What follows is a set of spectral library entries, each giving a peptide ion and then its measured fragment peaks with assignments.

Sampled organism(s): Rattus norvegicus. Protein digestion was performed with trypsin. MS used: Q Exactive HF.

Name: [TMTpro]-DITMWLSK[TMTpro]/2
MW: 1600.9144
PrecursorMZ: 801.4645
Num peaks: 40
110.07 53
120.08 52
136.08 53
159.09 41 imm(W)
230.17 138
232.18 30
233.18 52
305.21 99 cleaved tag
323.22 52
388.29 56
420.24 280 b1
451.32 205 y1
505.33 41 a2
533.33 131 b2
538.35 277 y2
592.36 121
616.36 29 b3-H2O
634.37 215 b3
651.44 207 y3
737.42 59 a4
747.40 50 b4-H2O
765.41 312 b4
792.46 33 precursor-H2O++
837.51 229 y4
907.51 31
923.50 128 a5
951.49 300 b5
968.56 112 y5
1064.58 242 b6
1069.60 111 y6
1151.61 79 b7
1182.69 88 y7
1297.71 49
1369.75 35
1372.76 46
1423.77 31
1427.79 51
1440.78 541
1445.80 665
1601.92 999 precursor
Chance of being right: 99%

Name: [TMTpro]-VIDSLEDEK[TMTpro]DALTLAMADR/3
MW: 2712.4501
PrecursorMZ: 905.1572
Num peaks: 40
120.08 51
136.08 35
175.12 114 y1
230.17 62
305.21 46 cleaved tag
323.22 44
376.29 31 a1
404.28 88 b1
451.32 61
517.37 32 b2
518.33 39
563.26 32 y5
632.39 93 b3
665.39 45
777.39 41 y7
825.44 30
961.51 169 y9
1051.61 43
1076.58 25 b7
1077.57 27
1164.69 43
1481.77 45
1508.84 30 y11
1593.81 34
1637.88 103 y12
1752.94 87 b10
1823.99 40 b11
1937.07 32 b12
2082.07 118 y16
2197.10 36 y17
2311.18 80
2410.24 49
2484.30 47
2536.31 52
2540.32 121
2553.32 274
2558.34 704
2586.33 30
2696.45 52
2714.46 999
Chance of being right: 99%

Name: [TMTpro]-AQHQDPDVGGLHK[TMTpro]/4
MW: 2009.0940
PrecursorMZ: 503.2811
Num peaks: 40
110.07 999 imm(H)
213.09 92 int DP
230.17 36
299.06 38
305.21 82 cleaved tag
323.22 59
328.11 53 int DPD
376.25 186 b1
381.15 41 int HQD
388.29 60
393.28 47
451.32 402 y1
476.31 58 a2
511.29 44
588.38 582 y2
613.37 141 a3
641.37 287 b3
658.40 125
701.46 42 y3
741.43 39 a4
758.49 57 y4
769.43 148 b4
815.51 202 y5
867.43 97 b5-NH3
884.45 430 b5
914.57 164 y6
966.52 70
971.53 76
1029.60 67 y7
1079.51 51 b7-NH3
1096.53 238 b7
1126.65 370 y8
1167.61 55 a8
1195.60 45 b8
1241.68 75 y9
1252.62 63 b9
1292.62 45 b10-NH3
1309.65 170 b10
1352.72 56 y10-NH3
2010.10 47 precursor
Chance of being right: 99%